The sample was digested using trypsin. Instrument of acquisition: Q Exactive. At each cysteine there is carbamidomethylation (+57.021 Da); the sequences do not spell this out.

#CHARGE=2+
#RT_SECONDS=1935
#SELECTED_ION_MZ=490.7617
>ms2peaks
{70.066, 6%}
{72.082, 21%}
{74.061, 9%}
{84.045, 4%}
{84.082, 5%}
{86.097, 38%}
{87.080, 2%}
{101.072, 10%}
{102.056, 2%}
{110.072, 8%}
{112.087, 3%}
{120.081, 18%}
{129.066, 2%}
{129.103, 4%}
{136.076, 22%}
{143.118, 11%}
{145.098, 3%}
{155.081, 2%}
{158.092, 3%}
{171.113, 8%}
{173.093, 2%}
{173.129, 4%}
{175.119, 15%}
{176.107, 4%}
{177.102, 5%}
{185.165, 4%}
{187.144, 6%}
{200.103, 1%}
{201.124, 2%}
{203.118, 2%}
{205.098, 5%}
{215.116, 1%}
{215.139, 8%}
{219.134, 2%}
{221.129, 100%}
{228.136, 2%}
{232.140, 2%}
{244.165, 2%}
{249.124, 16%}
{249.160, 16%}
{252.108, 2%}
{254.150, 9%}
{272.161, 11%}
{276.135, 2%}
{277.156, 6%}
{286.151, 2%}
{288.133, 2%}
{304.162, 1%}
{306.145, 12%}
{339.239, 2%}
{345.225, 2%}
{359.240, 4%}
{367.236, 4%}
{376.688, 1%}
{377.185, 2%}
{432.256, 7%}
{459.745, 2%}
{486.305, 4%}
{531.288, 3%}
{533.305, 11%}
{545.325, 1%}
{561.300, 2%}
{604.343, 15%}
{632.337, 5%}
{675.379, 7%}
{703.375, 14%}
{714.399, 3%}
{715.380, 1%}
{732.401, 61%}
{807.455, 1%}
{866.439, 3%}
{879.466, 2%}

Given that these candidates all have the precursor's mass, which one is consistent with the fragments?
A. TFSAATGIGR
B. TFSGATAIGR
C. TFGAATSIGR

C, TFGAATSIGR. Match counts for b and y ions: 6 for A, 6 for B and 12 for C.

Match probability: 99%
Identified fragments: 74.061 = a1; 86.097 = L/I immonium; 101.072 = int. GA-CO; 112.087 = R-NH3 immonium; 120.081 = F immonium; 129.066 = int. GA; 143.118 = int. IG-CO; 145.098 = int. AT-CO; 155.081 = int. AT-H2O; 158.092 = y1-NH3; 171.113 = int. IG; 173.093 = int. AT; 173.129 = int. SI-CO; 175.119 = y1; 177.102 = int. FG-CO; 200.103 = int. GAA; 201.124 = int. SI; 205.098 = int. FG; 215.116 = y2-NH3; 221.129 = a2; 232.140 = y2; 249.124 = b2; 276.135 = int. FGA; 288.133 = b3-H2O; 306.145 = b3; 345.225 = y3; 377.185 = b4; 432.256 = y4; 533.305 = y5; 604.343 = y6; 675.379 = y7; 715.380 = y8-NH3; 732.401 = y8; 879.466 = y9